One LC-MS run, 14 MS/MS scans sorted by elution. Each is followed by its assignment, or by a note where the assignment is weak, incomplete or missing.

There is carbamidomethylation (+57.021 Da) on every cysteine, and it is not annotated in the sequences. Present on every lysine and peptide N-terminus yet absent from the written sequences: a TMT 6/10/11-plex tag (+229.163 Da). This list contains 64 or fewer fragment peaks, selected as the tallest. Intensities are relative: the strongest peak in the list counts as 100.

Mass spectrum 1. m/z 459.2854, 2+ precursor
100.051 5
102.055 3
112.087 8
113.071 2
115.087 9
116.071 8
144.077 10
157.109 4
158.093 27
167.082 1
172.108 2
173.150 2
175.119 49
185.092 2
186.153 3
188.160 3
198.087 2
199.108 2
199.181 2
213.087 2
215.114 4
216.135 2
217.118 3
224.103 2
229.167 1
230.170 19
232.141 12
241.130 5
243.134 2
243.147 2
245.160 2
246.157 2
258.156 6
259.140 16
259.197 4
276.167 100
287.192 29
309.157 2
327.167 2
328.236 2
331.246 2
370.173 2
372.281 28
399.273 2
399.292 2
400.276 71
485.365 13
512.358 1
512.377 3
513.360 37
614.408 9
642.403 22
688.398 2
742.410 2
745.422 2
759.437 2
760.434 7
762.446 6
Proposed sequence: unassigned

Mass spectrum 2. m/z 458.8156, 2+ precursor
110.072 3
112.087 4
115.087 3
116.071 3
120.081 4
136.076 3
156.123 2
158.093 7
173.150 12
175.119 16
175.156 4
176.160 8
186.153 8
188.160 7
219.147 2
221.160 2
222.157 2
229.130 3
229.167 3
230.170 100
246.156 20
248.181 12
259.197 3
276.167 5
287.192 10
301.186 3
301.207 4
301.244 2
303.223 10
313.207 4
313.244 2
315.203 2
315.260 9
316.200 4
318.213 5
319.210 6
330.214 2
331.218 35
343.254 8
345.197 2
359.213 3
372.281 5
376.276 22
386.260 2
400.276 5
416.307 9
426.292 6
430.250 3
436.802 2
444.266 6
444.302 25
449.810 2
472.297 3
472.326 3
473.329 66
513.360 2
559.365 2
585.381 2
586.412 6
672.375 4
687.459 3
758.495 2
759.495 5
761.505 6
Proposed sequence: unknown

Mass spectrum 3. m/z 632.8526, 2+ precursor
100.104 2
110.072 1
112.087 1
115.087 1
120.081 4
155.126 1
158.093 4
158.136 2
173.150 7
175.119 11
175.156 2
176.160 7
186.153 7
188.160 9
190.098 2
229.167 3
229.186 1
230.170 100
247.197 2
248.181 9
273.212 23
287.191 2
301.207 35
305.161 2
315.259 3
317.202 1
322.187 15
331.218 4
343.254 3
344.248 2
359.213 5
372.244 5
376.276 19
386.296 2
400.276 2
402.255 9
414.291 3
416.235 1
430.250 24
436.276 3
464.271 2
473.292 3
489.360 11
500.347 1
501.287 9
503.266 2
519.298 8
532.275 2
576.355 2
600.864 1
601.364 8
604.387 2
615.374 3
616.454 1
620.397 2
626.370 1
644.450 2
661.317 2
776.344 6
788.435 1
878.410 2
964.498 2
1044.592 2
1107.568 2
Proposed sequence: AACEDLK [fairly high, 85%]
Monoisotopic mass: 1263.6899 Da
Peak annotations:
  230.170 tag ion
  273.212 a1
  301.207 b1
  344.248 a2
  372.244 b2
  376.276 y1
  489.360 y2
  532.275 b3
  604.387 y3
  661.317 b4
  776.344 b5
  964.498 y6

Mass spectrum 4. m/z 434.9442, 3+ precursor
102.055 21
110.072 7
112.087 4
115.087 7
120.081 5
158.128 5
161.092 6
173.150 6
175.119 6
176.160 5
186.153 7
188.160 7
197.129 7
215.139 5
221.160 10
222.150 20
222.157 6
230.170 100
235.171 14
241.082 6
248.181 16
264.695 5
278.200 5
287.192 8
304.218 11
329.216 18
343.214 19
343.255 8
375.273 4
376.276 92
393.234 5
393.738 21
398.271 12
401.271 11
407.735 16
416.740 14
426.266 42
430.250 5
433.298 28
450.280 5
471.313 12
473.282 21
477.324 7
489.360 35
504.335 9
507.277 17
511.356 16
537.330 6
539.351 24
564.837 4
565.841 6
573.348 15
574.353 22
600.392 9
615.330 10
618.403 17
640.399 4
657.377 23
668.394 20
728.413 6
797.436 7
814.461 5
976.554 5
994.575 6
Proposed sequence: GLREELK [low, 55%]
Peak annotations:
  102.055 immonium E
  112.087 immonium R-17
  230.170 tag ion
  287.192 b1
  343.214 b4^2+
  376.276 y1
  407.735 b5^2+
  489.360 y2
  539.351 b3-17
  600.392 y3-18
  618.403 y3
  668.394 b4-17
  797.436 b5-17
  814.461 b5

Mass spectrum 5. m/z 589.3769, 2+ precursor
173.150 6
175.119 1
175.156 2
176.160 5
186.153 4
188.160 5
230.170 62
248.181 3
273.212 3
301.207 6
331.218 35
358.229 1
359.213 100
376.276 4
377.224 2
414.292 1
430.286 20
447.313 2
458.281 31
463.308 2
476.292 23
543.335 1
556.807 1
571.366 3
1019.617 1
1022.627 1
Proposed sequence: not identified

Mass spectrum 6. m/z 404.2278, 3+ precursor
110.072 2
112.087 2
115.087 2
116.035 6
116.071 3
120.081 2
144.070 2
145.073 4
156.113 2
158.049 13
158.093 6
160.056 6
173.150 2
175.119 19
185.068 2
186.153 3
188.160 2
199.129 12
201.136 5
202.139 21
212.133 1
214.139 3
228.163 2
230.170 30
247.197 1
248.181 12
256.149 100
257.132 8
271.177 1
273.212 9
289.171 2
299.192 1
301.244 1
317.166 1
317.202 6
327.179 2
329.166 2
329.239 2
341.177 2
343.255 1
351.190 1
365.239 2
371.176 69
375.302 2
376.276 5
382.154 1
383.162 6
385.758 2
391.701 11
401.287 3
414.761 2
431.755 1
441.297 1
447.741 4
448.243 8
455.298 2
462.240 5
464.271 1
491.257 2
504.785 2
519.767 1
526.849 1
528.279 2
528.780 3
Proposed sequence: no reliable match

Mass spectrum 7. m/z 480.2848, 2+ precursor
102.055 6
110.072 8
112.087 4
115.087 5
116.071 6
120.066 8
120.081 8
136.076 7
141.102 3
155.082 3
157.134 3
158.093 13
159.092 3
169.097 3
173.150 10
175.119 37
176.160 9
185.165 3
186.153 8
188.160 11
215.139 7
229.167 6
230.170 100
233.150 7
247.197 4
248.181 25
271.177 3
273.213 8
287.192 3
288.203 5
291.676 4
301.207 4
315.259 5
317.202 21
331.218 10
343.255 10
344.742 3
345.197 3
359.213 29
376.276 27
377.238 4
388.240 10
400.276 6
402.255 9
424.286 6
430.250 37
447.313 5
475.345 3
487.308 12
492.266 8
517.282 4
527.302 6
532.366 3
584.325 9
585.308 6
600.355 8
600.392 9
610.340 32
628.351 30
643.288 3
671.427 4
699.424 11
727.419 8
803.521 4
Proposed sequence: no reliable match

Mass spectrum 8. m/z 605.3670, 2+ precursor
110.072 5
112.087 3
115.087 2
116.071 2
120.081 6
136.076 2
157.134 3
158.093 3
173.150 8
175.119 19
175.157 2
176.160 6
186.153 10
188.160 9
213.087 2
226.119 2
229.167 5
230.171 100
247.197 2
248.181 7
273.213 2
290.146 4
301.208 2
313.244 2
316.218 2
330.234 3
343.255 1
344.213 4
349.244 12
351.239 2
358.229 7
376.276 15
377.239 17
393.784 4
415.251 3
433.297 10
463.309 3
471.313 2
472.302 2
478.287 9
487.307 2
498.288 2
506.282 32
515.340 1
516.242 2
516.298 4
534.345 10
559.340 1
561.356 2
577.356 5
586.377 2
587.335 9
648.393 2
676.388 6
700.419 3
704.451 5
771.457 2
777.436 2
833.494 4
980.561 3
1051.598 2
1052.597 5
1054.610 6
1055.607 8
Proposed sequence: FEVATGK [low, 40%]
Peak annotations:
  120.081 immonium F
  230.171 tag ion
  344.213 y5-17^2+
  349.244 a1
  376.276 y1
  377.239 b1
  433.297 y2
  478.287 a2
  506.282 b2
  534.345 y3
  577.356 a3
  587.335 b3-18
  648.393 a4
  676.388 b4
  704.451 y5
  777.436 b5
  833.494 y6

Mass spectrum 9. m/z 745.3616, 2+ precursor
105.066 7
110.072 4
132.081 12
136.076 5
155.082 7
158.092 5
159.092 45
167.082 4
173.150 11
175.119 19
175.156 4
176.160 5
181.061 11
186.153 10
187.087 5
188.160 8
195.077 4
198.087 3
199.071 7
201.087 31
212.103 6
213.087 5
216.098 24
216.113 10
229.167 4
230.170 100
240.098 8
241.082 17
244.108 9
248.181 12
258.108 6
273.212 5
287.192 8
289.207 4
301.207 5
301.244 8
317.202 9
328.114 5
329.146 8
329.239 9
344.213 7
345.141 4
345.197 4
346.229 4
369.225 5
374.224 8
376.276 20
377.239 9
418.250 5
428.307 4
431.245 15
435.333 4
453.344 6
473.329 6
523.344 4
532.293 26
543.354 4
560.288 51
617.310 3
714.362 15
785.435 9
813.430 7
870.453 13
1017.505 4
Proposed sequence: GSGEPGVGWSQEA [medium, 80%]
Peak annotations:
  159.092 immonium W
  201.087 y2-18
  230.170 tag ion
  287.192 b1
  329.146 y3-18
  345.141 SQE internal
  346.229 a2
  374.224 b2
  431.245 b3
  532.293 a4
  560.288 b4
  714.362 b6
  785.435 a7
  813.430 b7
  870.453 b8

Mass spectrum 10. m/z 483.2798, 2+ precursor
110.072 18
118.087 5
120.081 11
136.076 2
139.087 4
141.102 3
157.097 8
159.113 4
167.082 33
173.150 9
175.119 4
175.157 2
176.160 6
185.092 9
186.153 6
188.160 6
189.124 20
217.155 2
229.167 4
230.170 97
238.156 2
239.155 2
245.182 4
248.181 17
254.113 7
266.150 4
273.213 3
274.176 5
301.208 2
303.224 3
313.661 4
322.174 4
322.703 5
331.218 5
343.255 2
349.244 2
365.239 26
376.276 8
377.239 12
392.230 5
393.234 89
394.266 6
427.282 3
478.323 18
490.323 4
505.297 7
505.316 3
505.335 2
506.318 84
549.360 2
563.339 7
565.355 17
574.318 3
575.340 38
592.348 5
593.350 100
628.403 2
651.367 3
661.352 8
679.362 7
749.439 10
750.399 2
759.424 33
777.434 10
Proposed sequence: unassigned

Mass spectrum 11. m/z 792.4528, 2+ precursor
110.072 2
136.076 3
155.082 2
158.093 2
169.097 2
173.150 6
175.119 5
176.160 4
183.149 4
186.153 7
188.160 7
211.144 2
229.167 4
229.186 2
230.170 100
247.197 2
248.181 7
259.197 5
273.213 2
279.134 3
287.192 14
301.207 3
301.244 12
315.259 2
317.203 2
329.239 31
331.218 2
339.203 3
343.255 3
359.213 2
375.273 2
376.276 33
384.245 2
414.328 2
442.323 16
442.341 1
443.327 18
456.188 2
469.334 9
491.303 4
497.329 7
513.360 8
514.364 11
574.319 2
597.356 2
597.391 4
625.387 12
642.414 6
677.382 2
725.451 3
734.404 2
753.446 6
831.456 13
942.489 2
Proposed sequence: GPLQQPGWDK [high, 99%]
Monoisotopic mass: 1582.8873 Da
Peak annotations:
  230.170 tag ion
  259.197 a1
  287.192 b1
  339.203 PLQ internal
  376.276 y1
  384.245 b2
  456.188 PGWD internal
  469.334 a3
  491.303 y2
  497.329 b3
  597.391 a4
  625.387 b4
  677.382 y3
  725.451 a5
  734.404 y4
  753.446 b5
  831.456 y5
  942.489 y6-17

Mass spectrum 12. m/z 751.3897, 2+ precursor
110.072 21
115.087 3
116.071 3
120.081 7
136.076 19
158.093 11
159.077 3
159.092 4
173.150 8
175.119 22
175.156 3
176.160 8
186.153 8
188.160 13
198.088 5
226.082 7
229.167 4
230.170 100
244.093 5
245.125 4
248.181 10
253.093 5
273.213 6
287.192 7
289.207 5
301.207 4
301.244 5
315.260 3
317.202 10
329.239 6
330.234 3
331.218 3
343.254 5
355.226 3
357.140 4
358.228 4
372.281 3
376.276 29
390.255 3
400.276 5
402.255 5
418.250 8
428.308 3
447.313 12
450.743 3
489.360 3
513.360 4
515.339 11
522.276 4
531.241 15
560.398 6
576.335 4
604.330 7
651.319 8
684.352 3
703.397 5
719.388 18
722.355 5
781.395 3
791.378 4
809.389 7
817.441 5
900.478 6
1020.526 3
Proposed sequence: STWVNM[+15.9949]LYSR [medium, 75%]
Peak annotations:
  136.076 immonium Y
  158.093 y1-17
  159.092 immonium W
  175.119 y1
  230.170 tag ion
  245.125 y2-17
  289.207 a1
  317.202 b1
  390.255 a2
  418.250 b2
  576.335 a3
  604.330 b3
  703.397 b4
  719.388 precursor-64^2+
  817.441 b5
  900.478 b6-64
  1020.526 y8-64

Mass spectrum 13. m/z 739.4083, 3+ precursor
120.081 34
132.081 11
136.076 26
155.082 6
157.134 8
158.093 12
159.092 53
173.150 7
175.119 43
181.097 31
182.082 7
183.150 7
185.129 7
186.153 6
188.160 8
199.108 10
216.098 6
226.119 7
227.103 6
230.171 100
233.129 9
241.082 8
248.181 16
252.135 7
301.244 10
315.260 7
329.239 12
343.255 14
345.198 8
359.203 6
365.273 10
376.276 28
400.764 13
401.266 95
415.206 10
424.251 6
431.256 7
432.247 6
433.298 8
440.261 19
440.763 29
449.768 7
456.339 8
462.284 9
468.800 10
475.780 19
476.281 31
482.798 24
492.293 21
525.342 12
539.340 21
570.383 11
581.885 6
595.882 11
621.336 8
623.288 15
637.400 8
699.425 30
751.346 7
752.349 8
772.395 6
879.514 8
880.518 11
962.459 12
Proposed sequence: VKDYLLM[+15.9949]EEEFVAR [fairly high, 95%]
Monoisotopic mass: 2215.1964 Da
Peak annotations:
  120.081 immonium F
  136.076 immonium Y
  158.093 y1-17
  175.119 y1
  230.171 tag ion
  301.244 a1
  329.239 b1
  401.266 b3^2+
  482.798 b4^2+
  492.293 y4
  539.340 b5^2+
  595.882 b6^2+
  621.336 y5
  962.459 y8-64

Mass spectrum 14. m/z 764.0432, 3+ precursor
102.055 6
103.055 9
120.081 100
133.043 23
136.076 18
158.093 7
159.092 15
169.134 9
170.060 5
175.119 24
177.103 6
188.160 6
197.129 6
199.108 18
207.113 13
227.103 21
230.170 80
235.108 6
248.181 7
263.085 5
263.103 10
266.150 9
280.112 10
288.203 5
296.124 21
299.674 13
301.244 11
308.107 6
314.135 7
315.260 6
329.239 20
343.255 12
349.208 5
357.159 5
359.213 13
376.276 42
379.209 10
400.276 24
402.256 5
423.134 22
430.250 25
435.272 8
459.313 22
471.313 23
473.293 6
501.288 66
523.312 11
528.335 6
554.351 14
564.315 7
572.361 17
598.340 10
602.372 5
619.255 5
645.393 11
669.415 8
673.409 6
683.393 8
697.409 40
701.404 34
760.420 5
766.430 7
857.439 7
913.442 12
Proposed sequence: VAATEPESFTDGYEEFLR [high, 99%]
Monoisotopic mass: 2289.1004 Da
Peak annotations:
  102.055 immonium E
  120.081 immonium F
  136.076 immonium Y
  158.093 y1-17
  175.119 y1
  230.170 tag ion
  288.203 y2
  296.124 PES-18 internal
  301.244 a1
  314.135 PES internal
  329.239 b1
  400.276 b2
  435.272 y3
  471.313 b3
  554.351 b4-18
  564.315 y4
  572.361 b4
  673.409 a5
  683.393 b5-18
  701.404 b5
  913.442 y7

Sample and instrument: Species sampled: Emiliania huxleyi. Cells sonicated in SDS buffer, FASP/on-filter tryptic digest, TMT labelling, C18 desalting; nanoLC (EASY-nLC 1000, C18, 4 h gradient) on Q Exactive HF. Protease used: trypsin. Spectra were recorded on Q Exactive HF using HCD fragmentation.